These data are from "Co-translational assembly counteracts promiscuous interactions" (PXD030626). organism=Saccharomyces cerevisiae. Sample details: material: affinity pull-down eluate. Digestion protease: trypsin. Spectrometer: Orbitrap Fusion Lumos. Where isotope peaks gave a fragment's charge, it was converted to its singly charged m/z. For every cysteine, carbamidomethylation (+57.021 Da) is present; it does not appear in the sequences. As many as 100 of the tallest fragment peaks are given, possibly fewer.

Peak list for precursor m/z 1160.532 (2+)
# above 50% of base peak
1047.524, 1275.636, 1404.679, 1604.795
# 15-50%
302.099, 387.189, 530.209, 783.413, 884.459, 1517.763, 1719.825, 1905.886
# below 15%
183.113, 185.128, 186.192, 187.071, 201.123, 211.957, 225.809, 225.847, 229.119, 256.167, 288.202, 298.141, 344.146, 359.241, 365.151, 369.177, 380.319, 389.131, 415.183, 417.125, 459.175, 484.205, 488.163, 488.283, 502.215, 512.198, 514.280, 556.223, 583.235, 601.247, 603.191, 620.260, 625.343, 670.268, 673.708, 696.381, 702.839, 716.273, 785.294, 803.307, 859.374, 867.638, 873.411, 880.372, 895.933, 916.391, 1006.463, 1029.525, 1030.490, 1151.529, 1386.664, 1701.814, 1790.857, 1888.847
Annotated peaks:
mz,ion
183.113,SL-H2O internal
185.128,AI internal
187.071,b2
201.123,SL internal
229.119,DI internal
288.202,y2
302.099,b3
344.146,DDI internal
359.241,y3
387.189,a4
389.131,DADS internal
415.183,b4
459.175,DDID internal
488.283,y4
502.215,a5
512.198,b5-H2O
530.209,b5
583.235,b6-H2O
601.247,b6
625.343,y5
696.381,y6
702.839,y12^2+
716.273,b7
783.413,y7
785.294,b8-H2O
803.307,b8
884.459,y8
895.933,y16^2+
916.391,b9
1030.490,y9-NH3
1047.524,y9
1151.529,prec-H2O^2+
1275.636,y11
1386.664,y12-H2O
1404.679,y12
1517.763,y13
1604.795,y14
1701.814,y15-H2O
1719.825,y15
1790.857,y16
1888.847,y17-NH3
1905.886,y17
Match: ADDIDADSLEDIYTSAHEAIR
Certainty: secure, 99%
Next best: none in contention
Mods: none
Molecular formula: C97H150N26O40
Theoretical neutral mass: 2319.0503 Da
Matched intensity: 89%
Bonds covered: 17 of 20
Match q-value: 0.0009
Source protein: Large ribosomal subunit protein uL18 (RPL5, P26321)
Peptide ends: one end was not made by the enzyme
Stretches of unproven order: A1-D2, D11-I12, I20-R21